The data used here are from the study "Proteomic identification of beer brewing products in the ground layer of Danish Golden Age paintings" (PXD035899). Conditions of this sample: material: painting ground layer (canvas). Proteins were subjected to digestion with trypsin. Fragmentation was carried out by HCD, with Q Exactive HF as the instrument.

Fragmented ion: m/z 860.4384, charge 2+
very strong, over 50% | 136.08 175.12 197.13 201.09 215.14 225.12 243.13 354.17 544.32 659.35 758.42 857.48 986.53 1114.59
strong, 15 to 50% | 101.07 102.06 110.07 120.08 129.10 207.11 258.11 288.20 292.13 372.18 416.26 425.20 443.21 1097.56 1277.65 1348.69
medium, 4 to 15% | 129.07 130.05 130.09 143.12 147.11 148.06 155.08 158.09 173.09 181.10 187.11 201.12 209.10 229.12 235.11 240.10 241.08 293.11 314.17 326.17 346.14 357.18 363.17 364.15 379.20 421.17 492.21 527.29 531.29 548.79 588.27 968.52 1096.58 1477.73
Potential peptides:
* ELEAYQQ[Deamidated]VVDQQLR (confident)
Formula: C74H118N20O27
Calculated monoisotopic mass: 1718.8475 Da
Mass error: +8.6 ppm
Intensity explained: 85%
Bonds covered: 12 of 13
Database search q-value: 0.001
Annotated peaks: Q immonium = 101.07; a1+ = 102.06; Y immonium = 136.08; y1-NH3+ = 158.09; internal EA-CO = 173.09; y1+ = 175.12; internal EA = 201.09; internal Q[Deamidated]V-CO = 201.12; internal AY-CO = 207.11; a2+ = 215.14; b2-H2O+ = 225.12; internal Q[Deamidated]V = 229.12; internal AY = 235.11; b2+ = 243.13; internal QQ[Deamidated] = 258.11; y2+ = 288.20; internal YQ = 292.13; internal LEA = 314.17; internal EAY-H2O = 346.14; b3-H2O+ = 354.17; internal QQ[Deamidated]V = 357.18; internal AYQ = 363.17; internal EAY = 364.15; b3+ = 372.18; y3+ = 416.26; internal YQQ[Deamidated] = 421.17; b4-H2O+ = 425.20; b4+ = 443.21; internal EAYQ = 492.21; y4-NH3+ = 527.29; y4+ = 544.32; y9-H2O++ = 548.79; b5-H2O+ = 588.27; y5+ = 659.35; y6+ = 758.42; y7+ = 857.48; y8-H2O+ = 968.52; y8+ = 986.53; y9-H2O+ = 1096.58; y9-NH3+ = 1097.56; y9+ = 1114.59; y10+ = 1277.65; y11+ = 1348.69; y12+ = 1477.73